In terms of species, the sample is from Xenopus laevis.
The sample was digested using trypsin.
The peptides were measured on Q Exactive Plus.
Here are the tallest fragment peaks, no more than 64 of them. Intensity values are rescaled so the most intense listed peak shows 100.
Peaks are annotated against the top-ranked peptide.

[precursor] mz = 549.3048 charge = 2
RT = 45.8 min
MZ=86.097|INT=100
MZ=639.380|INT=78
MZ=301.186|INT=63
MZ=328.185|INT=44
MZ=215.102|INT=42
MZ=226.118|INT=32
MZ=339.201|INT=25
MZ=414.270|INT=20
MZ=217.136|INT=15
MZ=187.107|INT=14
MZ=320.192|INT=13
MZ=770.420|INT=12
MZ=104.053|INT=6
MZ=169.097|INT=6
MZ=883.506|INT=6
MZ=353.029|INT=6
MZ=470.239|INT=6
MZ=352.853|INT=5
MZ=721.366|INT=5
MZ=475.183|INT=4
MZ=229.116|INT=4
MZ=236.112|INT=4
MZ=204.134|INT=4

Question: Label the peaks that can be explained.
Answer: 204.13 is y2+; 301.19 is y3+; 414.27 is y4+; 639.38 is y6+; 320.19 is y6++; 770.42 is y7+; 883.51 is y8+; 215.10 is b2+; 328.19 is b3+; 187.11 is a2+; 226.12 is PQ internal; 229.12 is DL internal; 339.20 is PQL internal; 470.24 is LMPQ internal; 86.10 is imm. L/I; 104.05 is imm. M

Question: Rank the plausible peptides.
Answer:
#1 VDLMPQLPGK [99%]

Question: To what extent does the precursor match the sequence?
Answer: The m/z calculates to 549.3048, so the error is 0.0 ppm.

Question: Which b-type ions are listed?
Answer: b2 and b3.